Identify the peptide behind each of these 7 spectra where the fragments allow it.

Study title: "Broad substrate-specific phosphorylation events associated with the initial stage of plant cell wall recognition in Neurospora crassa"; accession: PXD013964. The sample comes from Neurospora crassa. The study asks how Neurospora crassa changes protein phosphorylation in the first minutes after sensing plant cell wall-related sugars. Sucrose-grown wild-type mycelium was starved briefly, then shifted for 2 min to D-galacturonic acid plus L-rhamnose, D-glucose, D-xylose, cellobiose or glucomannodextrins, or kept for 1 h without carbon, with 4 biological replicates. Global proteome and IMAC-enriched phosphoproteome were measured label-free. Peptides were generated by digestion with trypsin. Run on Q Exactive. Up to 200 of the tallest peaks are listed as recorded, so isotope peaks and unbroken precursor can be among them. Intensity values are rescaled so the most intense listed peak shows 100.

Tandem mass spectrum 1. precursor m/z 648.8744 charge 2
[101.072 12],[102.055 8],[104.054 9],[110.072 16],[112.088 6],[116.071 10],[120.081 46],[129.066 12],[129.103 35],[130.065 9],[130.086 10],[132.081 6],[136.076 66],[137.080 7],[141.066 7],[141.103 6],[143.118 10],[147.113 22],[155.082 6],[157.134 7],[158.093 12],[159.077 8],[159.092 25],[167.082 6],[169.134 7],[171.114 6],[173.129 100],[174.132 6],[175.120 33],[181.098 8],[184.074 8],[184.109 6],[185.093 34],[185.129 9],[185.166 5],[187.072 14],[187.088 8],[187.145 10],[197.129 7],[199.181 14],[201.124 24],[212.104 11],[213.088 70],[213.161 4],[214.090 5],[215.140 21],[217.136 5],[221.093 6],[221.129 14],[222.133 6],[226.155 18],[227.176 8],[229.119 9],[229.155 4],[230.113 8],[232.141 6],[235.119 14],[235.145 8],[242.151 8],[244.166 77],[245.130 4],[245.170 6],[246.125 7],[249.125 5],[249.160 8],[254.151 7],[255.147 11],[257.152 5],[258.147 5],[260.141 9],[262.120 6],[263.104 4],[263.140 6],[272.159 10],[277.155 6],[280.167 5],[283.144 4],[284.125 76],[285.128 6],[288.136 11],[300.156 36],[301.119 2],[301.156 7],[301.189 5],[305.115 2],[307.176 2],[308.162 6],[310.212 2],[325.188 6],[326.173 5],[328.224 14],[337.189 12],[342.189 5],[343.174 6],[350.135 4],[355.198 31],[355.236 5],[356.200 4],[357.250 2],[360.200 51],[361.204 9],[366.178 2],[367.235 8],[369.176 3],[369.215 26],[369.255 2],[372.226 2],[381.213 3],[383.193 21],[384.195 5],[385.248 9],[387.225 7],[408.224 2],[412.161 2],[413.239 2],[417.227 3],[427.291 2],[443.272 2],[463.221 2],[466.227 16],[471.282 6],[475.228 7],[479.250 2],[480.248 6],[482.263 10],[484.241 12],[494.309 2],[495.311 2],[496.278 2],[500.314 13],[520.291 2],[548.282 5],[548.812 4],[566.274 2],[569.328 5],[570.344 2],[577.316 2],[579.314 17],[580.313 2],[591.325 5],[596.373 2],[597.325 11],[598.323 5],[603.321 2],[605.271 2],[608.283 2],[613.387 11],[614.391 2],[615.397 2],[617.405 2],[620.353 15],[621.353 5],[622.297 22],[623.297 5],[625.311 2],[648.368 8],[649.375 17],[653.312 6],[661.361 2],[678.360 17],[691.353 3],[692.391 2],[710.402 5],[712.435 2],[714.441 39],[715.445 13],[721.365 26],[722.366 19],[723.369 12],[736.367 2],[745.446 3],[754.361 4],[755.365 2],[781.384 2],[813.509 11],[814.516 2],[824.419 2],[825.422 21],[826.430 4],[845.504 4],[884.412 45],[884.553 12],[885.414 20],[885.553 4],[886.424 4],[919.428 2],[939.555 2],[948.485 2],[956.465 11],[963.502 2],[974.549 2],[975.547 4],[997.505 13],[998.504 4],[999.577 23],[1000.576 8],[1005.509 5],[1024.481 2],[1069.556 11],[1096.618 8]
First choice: SLPDAVTIIE[Methyl]PK
Match confidence: 0.90
Alternative assignments: none in contention
Modified residues: methylation on E10
Formula: C59H101N13O19
Calculated mass: 1295.7337 Da
Annotation: y1-H2O = 129.103, y1-NH3 = 130.086, y1 = 147.113, a2 = 173.129, a2 13C = 174.132, b2 = 201.124, y2-H2O = 226.155, y2 = 244.166, y2 13C = 245.170, AVT-H2O internal = 254.151, AVT internal = 272.159, b3-H2O = 280.167, PDA internal = 284.125, PDA internal 13C = 285.128, TII-H2O internal = 310.212, LPD internal = 326.173, TII internal = 328.224, y3-H2O = 369.215, PDAV internal = 383.193, PDAV internal 13C = 384.195, AVTI internal = 385.248, y3 = 387.225, VTII internal = 427.291, b5-H2O = 466.227, TIIE[Methyl] internal = 471.282, b5 = 484.241, y4 = 500.314, y10++ = 548.812, PDAVTI internal = 597.325, PDAVTI internal 13C = 598.323, y5 = 613.387, y5 13C = 614.391, y6 = 714.441, y6 13C = 715.445, y7 = 813.509, y7 13C = 814.516, y8 = 884.553, y8 13C = 885.553, y9 = 999.577, y9 13C = 1000.576, y10 = 1096.618

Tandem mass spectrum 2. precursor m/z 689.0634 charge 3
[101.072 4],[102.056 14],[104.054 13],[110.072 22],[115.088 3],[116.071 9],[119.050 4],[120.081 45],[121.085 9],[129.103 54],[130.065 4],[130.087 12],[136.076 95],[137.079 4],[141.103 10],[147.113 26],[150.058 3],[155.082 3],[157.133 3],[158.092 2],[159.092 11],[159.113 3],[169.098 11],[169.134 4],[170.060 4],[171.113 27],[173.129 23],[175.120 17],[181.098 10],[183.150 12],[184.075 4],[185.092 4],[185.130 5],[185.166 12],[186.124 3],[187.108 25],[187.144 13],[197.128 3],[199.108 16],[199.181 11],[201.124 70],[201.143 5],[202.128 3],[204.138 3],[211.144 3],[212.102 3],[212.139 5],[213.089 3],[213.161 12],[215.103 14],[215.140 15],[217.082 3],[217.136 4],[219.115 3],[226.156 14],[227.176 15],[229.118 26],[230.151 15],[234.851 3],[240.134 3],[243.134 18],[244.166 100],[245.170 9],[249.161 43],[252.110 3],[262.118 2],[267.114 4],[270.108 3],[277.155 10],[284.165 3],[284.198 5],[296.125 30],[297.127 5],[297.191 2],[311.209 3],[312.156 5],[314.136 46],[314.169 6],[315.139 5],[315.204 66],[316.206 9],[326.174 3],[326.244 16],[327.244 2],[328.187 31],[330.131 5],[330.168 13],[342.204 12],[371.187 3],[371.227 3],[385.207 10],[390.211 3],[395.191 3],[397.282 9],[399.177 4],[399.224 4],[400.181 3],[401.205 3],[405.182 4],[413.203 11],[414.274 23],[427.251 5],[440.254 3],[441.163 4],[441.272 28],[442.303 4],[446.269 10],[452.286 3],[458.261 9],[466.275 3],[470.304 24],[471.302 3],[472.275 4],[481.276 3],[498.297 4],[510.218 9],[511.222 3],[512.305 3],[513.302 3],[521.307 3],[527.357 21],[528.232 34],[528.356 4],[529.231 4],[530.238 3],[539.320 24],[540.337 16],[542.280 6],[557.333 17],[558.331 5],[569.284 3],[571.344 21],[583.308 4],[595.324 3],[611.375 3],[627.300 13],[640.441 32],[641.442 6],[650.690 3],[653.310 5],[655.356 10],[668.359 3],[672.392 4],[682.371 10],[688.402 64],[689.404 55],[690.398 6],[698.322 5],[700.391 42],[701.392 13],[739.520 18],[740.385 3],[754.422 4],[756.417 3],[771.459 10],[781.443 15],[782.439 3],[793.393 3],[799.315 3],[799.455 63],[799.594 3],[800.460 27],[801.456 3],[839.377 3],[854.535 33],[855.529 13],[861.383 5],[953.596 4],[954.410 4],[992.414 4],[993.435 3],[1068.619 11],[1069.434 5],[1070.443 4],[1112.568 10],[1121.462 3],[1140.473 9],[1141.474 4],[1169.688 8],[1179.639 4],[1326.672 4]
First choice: DLTKVE[Methyl]VPTDVDVILVAPK
Match confidence: 0.90
Alternative assignments: none in contention
Modified residues: methylation on E6
Formula: C94H161N21O30
Calculated mass: 2064.1718 Da
Annotation: y1-H2O = 129.103, y1-NH3 = 130.087, y1 = 147.113, a2 = 201.124, a2 13C = 202.128, y2-H2O = 226.156, b2 = 229.118, y2 = 244.166, y2 13C = 245.170, LVA internal = 284.198, PTD-H2O internal = 296.125, PTD-H2O internal 13C = 297.127, y3-H2O = 297.191, b3-H2O = 312.156, PTD internal = 314.136, VDV internal = 314.169, PTD internal 13C = 315.139, y3 = 315.204, y3 13C = 316.206, VIL internal = 326.244, VIL internal 13C = 327.244, DVI internal = 328.187, DVD internal = 330.131, b3 = 330.168, VE[Methyl]V internal = 342.204, KVE[Methyl] internal = 371.227, ILVA internal = 397.282, VPTD internal = 413.203, y4 = 414.274, b4-H2O = 440.254, DVIL internal = 441.272, LTKV internal = 442.303, b4 = 458.261, TKVE[Methyl] internal = 472.275, y5 = 527.357, PTDVD internal = 528.232, y5 13C = 528.356, PTDVD internal 13C = 529.231, b5-H2O = 539.320, b5 = 557.333, b5 13C = 558.331, PTDVDV internal = 627.300, y6 = 640.441, y6 13C = 641.442, a6 = 672.392, b6-H2O = 682.371, b6 = 700.391, b6 13C = 701.392, y7 = 739.520, a7 = 771.459, b7-H2O = 781.443, b7 = 799.455, b7 13C = 800.460, b7 13C2 = 801.456, y8 = 854.535, y9 = 953.596, y10 = 1068.619, b10 = 1112.568, y11 = 1169.688, b12 = 1326.672

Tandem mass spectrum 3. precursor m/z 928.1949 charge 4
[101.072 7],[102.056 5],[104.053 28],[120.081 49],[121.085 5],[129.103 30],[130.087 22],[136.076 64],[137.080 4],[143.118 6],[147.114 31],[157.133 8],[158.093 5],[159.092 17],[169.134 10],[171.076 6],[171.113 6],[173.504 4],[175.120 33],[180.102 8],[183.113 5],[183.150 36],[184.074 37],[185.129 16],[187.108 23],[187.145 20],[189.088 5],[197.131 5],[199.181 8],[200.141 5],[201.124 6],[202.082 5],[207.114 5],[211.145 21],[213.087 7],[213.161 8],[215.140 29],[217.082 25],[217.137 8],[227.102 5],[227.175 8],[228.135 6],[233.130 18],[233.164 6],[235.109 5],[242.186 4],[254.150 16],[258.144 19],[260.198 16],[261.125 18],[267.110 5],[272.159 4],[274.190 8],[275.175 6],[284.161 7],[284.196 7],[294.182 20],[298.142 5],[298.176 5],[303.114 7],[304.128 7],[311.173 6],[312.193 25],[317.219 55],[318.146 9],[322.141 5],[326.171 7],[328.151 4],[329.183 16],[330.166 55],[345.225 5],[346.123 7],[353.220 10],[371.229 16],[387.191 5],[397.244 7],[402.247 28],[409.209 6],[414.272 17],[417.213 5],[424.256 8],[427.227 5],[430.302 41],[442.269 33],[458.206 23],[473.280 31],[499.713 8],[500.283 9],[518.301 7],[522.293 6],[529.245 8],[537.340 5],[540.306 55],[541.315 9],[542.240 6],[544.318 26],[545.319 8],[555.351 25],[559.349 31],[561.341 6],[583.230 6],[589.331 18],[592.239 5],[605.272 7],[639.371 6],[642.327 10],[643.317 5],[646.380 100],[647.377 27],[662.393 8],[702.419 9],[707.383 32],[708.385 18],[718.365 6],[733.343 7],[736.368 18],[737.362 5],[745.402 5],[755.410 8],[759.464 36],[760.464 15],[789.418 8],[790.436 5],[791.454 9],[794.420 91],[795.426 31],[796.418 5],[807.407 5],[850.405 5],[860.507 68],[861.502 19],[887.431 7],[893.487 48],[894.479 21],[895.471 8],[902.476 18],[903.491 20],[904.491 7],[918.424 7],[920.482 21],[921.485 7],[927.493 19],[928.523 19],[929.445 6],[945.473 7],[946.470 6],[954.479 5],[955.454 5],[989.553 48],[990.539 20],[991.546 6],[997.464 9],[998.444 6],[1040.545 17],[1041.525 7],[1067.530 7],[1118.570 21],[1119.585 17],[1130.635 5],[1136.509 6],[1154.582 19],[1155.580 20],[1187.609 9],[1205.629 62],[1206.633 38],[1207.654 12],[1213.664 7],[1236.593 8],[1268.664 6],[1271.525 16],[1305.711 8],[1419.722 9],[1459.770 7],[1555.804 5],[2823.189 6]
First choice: EHGMGAIMNGMAAYGTLIPYGGTFLN[Deamidated]FVSYAAGAVR with an M+1 precursor
Match confidence: 0.50
Alternative assignments: EHGMGAIMNGMAAYGTLIPYGGTFLNFVSYAAGAVR with an M+2 precursor (confidence 0.20); EHGMGAIMN[Deamidated]GMAAYGTLIPYGGTFLNFVSYAAGAVR with an M+1 precursor (confidence 0.15)
Either deamidation, or the instrument picked a heavier isotope.
Annotation (best match): a1 = 102.056, imm(M) = 104.053, imm(F) = 120.081, imm(F) 13C = 121.085, imm(Y) = 136.076, imm(Y) 13C = 137.080, y1-NH3 = 158.093, y1 = 175.120, GAV internal = 228.135, GTL-H2O internal = 254.150, b2 = 267.110, GTL internal = 272.159, y2 = 274.190, MNG internal = 303.114, YGT-H2O internal = 304.128, PYG internal = 318.146, YGT internal = 322.141, y3 = 345.225, y4 = 402.247, y5 = 473.280, b10++ = 499.713, y6 = 544.318, y6 13C = 545.319, b6 = 583.230, b12-NH3++ = 592.239, y7 = 707.383, y7 13C = 708.385, y8 = 794.420, y8 13C = 795.426, y16-NH3++ = 807.407, y9 = 893.487, y10 = 1040.545, y11 = 1155.580, y12 = 1268.664, b13 = 1271.525, y15-H2O = 1555.804

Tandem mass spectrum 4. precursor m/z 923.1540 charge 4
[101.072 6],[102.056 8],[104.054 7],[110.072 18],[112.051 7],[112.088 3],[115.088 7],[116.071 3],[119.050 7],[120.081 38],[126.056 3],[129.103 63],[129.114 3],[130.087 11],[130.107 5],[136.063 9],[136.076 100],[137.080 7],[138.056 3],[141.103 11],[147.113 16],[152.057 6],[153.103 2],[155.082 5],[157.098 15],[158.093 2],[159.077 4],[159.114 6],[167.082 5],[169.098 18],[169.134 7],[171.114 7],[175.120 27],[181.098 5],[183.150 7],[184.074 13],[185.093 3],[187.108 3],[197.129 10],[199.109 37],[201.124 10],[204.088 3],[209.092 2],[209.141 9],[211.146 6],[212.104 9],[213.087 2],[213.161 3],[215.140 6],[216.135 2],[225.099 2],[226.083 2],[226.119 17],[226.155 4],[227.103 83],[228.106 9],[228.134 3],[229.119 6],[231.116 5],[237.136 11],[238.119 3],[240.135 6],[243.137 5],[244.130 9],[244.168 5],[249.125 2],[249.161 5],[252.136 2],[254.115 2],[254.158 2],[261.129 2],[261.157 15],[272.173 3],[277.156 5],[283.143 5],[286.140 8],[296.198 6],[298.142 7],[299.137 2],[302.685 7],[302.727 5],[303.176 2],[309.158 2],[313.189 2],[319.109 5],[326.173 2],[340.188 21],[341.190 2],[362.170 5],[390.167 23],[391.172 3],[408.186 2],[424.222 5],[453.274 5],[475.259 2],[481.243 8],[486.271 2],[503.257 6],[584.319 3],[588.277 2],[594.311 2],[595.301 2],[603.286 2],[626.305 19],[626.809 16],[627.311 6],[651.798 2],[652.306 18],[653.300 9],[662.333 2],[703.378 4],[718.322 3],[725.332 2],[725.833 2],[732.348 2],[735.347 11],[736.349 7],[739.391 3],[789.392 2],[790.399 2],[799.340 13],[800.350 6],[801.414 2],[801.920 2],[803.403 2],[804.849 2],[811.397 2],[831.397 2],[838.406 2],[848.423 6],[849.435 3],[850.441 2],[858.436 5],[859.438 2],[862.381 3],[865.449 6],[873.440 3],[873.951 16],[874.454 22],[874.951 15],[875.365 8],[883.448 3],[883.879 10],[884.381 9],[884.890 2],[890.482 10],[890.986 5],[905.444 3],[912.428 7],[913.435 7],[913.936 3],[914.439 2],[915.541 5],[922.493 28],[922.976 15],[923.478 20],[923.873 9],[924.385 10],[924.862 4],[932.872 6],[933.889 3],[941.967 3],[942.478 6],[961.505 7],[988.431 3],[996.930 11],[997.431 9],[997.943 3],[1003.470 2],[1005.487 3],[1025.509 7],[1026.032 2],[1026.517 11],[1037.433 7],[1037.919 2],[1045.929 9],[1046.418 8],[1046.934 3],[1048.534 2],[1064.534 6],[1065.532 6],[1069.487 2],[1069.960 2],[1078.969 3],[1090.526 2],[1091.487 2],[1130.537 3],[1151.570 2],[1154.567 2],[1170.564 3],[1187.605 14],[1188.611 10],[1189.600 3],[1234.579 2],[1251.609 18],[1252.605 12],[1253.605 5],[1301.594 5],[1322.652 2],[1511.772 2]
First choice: LDMKDEDRTNTFC[Carbamidomethyl]GT[Phospho]PEYLAPELLM[Oxidation]GNGYNK with an M+1 precursor
Match confidence: 0.45
Alternative assignments: LDMKDEDRTNT[Phospho]FC[Carbamidomethyl]GTPEYLAPELLM[Oxidation]GNGYNK with an M+1 precursor (confidence 0.30); LDMKDEDRT[Phospho]NTFC[Carbamidomethyl]GTPEYLAPELLM[Oxidation]GNGYNK with an M+1 precursor (confidence 0.10)
The doubt is over which residue is modified.
Annotation (best match): imm(E) = 102.056, imm(M) = 104.054, imm(R-NH3) = 112.088, imm(F) = 120.081, y1-H2O = 129.103, imm(R) = 129.114, y1-NH3 = 130.087, y1-H2O 13C = 130.107, imm(Y) = 136.076, imm(Y) 13C = 137.080, y1 = 147.113, a2 = 201.124, b2 = 229.119, y2-NH3 = 244.130, y2 = 261.157, y5++ = 298.142, M[Oxidation]GN internal = 319.109, PEL internal = 340.188, PEL internal 13C = 341.190, PEY internal = 390.167, PEY internal 13C = 391.172, y3 = 424.222, PELL internal = 453.274, y4 = 481.243, ELLM[Oxidation] internal = 503.257, y11-CH4SO++ = 594.311, b5 = 603.286, y11++ = 626.305, y11++ 13C = 626.809, y11++ 13C2 = 627.311, b11-NH3++ = 651.798, y6 = 652.306, b12-NH3++ = 725.332, b12-NH3++ 13C = 725.833, y7-CH4SO = 735.347, y7-CH4SO 13C = 736.349, y7 = 799.340, y7 13C = 800.350, b13-H2O++ = 804.849, b15-H3PO4++ = 883.879, b15-H3PO4++ 13C = 884.381, b15-H3PO4++ 13C2 = 884.890, y8 = 912.428, y8 13C = 913.435, y8 13C2 = 914.439, b15++ = 932.872, b17-H3PO4++ = 996.930, b17-H3PO4++ 13C = 997.431, b8 = 1003.470, y9 = 1025.509, y9 13C = 1026.517, b17++ = 1045.929, y10 = 1154.567, y11-CH4SO = 1187.605, y11-CH4SO 13C = 1188.611, y11-NH3 = 1234.579, y11 = 1251.609, y11 13C = 1252.605, y11 13C2 = 1253.605, b11-H2O = 1301.594, y12 = 1322.652

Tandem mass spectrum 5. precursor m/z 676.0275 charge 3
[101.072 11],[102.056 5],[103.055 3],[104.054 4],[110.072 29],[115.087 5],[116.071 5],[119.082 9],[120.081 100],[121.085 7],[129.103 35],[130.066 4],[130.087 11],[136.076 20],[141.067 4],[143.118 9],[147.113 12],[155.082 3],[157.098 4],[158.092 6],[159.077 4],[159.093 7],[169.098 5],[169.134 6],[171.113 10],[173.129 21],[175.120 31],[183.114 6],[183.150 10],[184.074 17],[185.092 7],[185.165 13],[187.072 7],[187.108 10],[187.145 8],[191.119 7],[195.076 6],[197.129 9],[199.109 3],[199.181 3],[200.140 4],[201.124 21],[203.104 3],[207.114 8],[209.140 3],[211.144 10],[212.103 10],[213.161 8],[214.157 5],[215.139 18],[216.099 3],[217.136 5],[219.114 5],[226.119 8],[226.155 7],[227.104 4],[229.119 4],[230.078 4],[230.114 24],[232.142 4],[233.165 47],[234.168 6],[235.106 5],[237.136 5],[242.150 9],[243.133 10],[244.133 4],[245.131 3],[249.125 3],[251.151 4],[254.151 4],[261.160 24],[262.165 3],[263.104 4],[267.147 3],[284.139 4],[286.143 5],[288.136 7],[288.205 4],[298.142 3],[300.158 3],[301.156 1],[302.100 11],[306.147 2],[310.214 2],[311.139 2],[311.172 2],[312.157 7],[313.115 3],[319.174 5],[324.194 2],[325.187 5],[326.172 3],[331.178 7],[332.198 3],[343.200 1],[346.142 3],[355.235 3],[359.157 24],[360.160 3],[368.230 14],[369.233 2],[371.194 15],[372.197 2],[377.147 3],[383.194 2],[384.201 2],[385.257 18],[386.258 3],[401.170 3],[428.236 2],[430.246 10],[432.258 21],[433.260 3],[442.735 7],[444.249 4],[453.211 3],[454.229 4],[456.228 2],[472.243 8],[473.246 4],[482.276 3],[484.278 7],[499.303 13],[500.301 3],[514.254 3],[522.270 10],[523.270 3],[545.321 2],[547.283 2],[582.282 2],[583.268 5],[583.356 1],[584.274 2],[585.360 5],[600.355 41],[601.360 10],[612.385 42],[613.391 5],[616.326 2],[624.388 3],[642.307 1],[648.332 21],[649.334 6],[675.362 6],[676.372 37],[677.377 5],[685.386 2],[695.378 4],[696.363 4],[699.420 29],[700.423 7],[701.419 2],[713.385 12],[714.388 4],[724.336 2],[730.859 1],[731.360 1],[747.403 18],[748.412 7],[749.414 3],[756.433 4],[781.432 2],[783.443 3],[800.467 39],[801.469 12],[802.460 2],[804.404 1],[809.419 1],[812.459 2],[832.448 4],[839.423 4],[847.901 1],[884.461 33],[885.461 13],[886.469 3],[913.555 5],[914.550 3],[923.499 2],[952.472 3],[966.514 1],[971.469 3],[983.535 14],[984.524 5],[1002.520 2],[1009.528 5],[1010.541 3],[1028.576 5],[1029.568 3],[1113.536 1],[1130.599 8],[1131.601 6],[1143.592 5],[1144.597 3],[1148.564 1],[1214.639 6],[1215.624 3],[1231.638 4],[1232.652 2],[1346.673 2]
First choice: no reliable match

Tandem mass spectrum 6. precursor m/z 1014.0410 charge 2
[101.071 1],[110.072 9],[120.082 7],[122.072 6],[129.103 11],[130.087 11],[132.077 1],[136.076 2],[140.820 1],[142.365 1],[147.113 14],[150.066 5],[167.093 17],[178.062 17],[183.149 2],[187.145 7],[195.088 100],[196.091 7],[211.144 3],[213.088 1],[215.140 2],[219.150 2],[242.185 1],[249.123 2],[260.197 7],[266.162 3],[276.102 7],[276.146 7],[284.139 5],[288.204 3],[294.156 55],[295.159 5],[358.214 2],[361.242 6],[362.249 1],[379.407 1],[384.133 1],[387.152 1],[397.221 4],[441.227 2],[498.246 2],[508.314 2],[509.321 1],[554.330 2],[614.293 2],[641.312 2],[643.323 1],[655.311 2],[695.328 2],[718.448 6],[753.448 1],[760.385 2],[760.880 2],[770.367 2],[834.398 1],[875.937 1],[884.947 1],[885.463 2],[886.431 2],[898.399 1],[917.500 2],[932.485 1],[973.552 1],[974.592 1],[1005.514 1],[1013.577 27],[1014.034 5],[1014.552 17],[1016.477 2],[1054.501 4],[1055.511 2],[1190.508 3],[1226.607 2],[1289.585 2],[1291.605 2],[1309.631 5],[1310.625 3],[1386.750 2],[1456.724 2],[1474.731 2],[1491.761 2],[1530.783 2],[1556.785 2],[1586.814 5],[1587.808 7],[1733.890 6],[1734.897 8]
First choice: GHVFGE[Methyl]EQRPGTPLFTIK
Match confidence: 0.75
Alternative assignments: GHVFGEE[Methyl]QRPGTPLFTIK (confidence 0.15)
The doubt is over which residue is modified.
Annotation (best match): imm(Q) = 101.071, imm(H) = 110.072, imm(F) = 120.082, y1-H2O = 129.103, y1-NH3 = 130.087, y1 = 147.113, a2 = 167.093, PL-CO internal = 183.149, TI-CO internal = 187.145, b2 = 195.088, b2 13C = 196.091, PL internal = 211.144, TI internal = 215.140, y2-H2O = 242.185, FT internal = 249.123, y2 = 260.197, a3 = 266.162, b3-H2O = 276.146, b3 = 294.156, b3 13C = 295.159, PLF internal = 358.214, y3 = 361.242, y3 13C = 362.249, b4 = 441.227, b5 = 498.246, y4 = 508.314, y4 13C = 509.321, b6 = 641.312, b12++ = 655.311, b13-NH3++ = 695.328, y6 = 718.448, b14++ = 760.385, b14++ 13C = 760.880, b16-NH3++ = 875.937, b8 = 898.399, b17-NH3++ = 932.485, p-NH3++ = 1005.514, p++ = 1014.034, b9 = 1054.501, b9 13C = 1055.511, b12-H2O = 1291.605, b12 = 1309.631, b12 13C = 1310.625

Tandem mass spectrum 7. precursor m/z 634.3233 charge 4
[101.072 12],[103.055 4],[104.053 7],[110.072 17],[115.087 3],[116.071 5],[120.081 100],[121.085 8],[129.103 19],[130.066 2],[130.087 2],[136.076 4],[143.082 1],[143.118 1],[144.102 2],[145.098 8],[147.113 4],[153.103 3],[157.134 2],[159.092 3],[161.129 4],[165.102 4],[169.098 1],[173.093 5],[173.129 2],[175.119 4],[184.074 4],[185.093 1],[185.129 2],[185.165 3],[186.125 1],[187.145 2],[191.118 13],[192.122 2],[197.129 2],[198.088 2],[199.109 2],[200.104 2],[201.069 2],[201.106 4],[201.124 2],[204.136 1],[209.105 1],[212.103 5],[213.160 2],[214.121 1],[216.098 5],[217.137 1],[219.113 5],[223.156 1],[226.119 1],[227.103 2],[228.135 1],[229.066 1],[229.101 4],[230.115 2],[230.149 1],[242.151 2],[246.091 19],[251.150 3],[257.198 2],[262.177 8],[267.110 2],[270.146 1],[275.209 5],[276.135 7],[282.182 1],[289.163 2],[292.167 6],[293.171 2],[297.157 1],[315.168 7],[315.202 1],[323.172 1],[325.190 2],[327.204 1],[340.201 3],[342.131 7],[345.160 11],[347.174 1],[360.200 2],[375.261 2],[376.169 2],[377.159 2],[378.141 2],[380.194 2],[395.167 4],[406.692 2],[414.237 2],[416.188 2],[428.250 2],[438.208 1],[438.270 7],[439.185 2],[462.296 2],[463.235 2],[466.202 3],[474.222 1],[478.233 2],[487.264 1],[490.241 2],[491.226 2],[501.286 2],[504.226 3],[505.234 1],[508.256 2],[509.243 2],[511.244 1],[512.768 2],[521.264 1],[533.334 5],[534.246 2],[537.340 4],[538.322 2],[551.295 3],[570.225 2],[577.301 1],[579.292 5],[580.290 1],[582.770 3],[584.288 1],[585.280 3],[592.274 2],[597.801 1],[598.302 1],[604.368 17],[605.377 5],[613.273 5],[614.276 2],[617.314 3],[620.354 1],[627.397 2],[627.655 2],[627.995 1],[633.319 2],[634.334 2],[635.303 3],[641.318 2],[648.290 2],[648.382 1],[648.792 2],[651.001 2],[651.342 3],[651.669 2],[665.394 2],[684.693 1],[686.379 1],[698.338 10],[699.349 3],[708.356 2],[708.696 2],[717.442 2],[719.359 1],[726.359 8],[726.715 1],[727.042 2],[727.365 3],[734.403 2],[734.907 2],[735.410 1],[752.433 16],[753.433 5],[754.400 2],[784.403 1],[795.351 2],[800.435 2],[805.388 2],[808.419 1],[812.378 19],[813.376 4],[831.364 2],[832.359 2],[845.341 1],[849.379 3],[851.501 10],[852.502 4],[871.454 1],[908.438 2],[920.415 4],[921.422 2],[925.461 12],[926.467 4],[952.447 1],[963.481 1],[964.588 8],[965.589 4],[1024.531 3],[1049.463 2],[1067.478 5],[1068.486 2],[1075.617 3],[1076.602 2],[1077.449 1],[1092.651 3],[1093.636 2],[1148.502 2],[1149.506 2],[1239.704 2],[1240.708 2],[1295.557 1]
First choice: KKPY[Phospho]VLPVPFM[Oxidation]NVLNGGSHAGGR
Match confidence: 0.90
Alternative assignments: none in contention
Modified residues: phosphorylation on Y4 and oxidation on M11
Formula: C111H177N32O32PS
Calculated mass: 2533.2665 Da
Annotation: imm(M) = 104.053, imm(H) = 110.072, imm(F) = 120.081, imm(F) 13C = 121.085, b2++ = 129.103, imm(Y) = 136.076, y1 = 175.119, b2 = 257.198, y3 = 289.163, NVL internal = 327.204, y4 = 360.200, y12+++ = 380.194, y9++ = 406.692, y10++ = 463.235, y14+++ = 478.233, y11++ = 512.768, y6 = 584.288, y7 = 641.318, b17+++ = 651.001, y8 = 698.338, y9-NH3 = 795.351, y9 = 812.378, y9 13C = 813.376, y10-NH3 = 908.438, y10 = 925.461, y10 13C = 926.467, y11 = 1024.531